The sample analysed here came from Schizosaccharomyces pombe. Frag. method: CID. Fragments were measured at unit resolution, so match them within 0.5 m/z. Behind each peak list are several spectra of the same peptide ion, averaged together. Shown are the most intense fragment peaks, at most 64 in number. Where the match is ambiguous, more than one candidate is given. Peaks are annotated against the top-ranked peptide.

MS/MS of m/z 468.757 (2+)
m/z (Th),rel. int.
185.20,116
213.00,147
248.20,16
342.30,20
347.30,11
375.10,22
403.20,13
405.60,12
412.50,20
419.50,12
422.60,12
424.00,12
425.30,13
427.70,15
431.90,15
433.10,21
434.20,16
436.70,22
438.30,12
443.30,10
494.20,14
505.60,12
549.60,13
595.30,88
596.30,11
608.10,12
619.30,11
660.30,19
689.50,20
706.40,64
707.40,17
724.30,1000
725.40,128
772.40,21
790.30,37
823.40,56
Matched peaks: {"a2": 185.20, "b2": 213.00, "y5": 595.30, "y5+i": 596.30, "b6": 689.50, "y6-H2O": 706.40, "y6": 724.30, "y6+i": 725.40, "b7-H2O": 772.40, "b7": 790.30, "y7": 823.40}
Rank 1: IVETM(ox)VTK
Assignment confidence: high, 99%
Mods: oxidation on M5 | Formula: C40H73N9O14S | Calculated mass: 935.4998 Da | Explained intensity: 82% | Bond coverage: 5 of 7 | Protein: ATP synthase subunit d, mitochondrial (atp7, O94390) | Order not fixed by the main ion series: T4-V6